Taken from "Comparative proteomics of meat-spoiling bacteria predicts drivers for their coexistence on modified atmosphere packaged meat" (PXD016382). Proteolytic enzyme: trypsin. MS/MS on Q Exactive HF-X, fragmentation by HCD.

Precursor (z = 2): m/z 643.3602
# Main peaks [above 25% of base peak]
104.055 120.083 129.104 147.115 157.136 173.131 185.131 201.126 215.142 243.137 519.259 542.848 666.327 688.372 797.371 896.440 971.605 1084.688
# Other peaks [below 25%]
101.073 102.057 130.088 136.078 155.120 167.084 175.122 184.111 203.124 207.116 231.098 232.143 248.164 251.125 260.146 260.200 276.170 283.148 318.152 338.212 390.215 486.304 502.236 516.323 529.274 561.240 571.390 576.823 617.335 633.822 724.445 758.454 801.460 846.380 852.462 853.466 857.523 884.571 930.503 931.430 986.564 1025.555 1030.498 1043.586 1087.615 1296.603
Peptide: ELLELAQNVEK
Confidence: confident
Modifications: none
Elemental formula: C56H96N14O20
Monoisotopic mass: 1284.6925 Da
Precursor mass error: +10.3 ppm
Intensity explained: 20%
Backbone bonds with an ion: 6 of 10
Protein match: Cellobiose phosphorylase (MX635_02795, A0AAW8R793)
Observed mass: 1284.706 Da
Residues the ladder does not order: E1-L2, Q7-E10
Annotation:
101.073	Imm-Q
102.057	a1
129.104	y1-H2O
130.088	y1-NH3
147.115	y1
215.142	a2
243.137	b2
338.212	b3-H2O
617.335	y5
688.372	y6
801.460	y7
930.503	y8
1043.586	y9
Likely co-fragmented peptide: AIADMKDGEVVMFENTR (3+, m/z 642.65): y1 175.122, b2 185.131, y2 276.170, y3 390.215, b5 502.236, y4 519.259, y5 666.327, y6 797.371, y7 896.440, b9 931.430, b10 1030.498, y11 1296.603